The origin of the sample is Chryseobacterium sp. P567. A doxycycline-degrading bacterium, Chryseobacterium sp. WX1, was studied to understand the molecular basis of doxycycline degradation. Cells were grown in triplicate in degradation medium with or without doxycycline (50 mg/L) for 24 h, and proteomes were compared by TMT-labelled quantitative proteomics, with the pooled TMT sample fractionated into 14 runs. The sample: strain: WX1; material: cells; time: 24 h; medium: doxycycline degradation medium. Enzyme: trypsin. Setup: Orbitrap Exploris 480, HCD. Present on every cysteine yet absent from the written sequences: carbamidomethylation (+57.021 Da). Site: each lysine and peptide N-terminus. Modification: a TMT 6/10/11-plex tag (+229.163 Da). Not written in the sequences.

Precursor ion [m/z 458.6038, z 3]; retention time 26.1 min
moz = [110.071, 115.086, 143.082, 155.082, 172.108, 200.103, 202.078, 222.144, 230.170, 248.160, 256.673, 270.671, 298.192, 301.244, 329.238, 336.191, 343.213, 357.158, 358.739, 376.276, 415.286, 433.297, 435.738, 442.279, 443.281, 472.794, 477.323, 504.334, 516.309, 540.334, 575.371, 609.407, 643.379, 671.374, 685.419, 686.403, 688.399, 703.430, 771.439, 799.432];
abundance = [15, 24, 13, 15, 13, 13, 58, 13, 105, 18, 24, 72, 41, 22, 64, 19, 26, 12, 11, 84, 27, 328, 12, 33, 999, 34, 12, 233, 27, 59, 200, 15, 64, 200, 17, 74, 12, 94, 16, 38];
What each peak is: 376.276 -> y1+ +K; 433.297 -> y2+ +G; 504.334 -> y3+ +A; 575.371 -> y4+ +A; 703.430 -> y5+ +Q; 329.238 -> b1+ +V; 443.281 -> b2+ +N; 540.334 -> b3+ +P; 671.374 -> b4+ +M; 799.432 -> b5+ +Q; 686.403 -> y5-NH3+; 301.244 -> a1+; 415.286 -> a2+; 643.379 -> a4+; 771.439 -> a5+; 115.086 -> int. AA-CO; 143.082 -> int. AA; 172.108 -> int. QA-CO; 200.103 -> int. QA; 357.158 -> int. PMQ; 230.170 -> whole tag
Proposed peptides:
1. VNPMQAAGK, 99%
Theoretical neutral mass: 1372.7903 Da
Explained intensity: 85%
Cleavages seen: 8 of 8
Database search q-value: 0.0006
Precursor neutral mass: 1372.790 Da